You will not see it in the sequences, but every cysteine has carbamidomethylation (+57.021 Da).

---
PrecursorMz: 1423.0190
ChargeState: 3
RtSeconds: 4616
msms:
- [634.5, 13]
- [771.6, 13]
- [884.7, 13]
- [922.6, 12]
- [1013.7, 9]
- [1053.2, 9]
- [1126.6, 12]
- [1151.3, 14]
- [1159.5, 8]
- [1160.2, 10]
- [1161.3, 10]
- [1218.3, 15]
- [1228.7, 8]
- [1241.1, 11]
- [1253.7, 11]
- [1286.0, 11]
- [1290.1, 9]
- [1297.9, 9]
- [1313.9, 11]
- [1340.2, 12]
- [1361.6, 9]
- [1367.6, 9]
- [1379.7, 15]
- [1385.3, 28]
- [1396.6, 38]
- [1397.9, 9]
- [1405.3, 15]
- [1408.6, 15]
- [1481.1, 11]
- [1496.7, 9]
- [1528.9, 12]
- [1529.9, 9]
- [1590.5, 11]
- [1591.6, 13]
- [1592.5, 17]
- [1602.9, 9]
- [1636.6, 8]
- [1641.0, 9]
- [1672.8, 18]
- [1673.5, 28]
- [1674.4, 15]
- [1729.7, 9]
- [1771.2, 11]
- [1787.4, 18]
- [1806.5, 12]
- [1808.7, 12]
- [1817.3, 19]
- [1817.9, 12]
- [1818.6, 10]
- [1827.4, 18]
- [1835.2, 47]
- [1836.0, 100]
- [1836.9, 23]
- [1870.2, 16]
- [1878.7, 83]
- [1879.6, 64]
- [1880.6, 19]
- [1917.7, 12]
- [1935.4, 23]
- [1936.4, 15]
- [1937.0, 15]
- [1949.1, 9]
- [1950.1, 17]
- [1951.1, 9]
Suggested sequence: IHFISPNIYCCGAGTAADTDMTTQLISSN[Deamidated]LELHSLTTGR
P(correct): 0.50
Alternative assignments: IHFISPNIYCCGAGTAADTDMTTQ[Deamidated]LISSNLELHSLTTGR (confidence 0.15); IHFISPNIYCCGAGTAADTDMTTQLISSNLELHSLTTGR isolated at M+1 (confidence 0.10)
Precursor neutral mass: 4266.035 Da
Annotated peaks (best match): 1878.7 -> y35++; 1835.2 -> y34++; 1673.5 -> y31++; 1935.4 -> y36++; 1817.3 -> b33++; 771.6 -> y7; 634.5 -> y6; 1591.6 -> y30++; 1126.6 -> y10; 1917.7 -> b35++; 1528.9 -> y14; 922.6 -> b8; 1313.9 -> b24++; 1160.2 -> y21++; 1013.7 -> y9; 1367.6 -> y26++; 1949.1 -> b18; 1729.7 -> y32++; 1529.9 -> y14 iso1

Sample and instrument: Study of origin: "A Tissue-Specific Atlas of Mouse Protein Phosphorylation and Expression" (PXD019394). Organism: Mus musculus. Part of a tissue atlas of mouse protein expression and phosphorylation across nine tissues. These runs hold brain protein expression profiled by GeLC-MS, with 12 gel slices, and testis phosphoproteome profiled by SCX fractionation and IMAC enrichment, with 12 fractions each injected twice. Experimental condition: run type: fraction series; material: brain; extract: whole proteome, in-gel tryptic digest; fraction: 10. The proteins underwent trypsin digestion. Measured on LTQ Orbitrap (CID). Fragment m/z values are accurate only to about 0.5.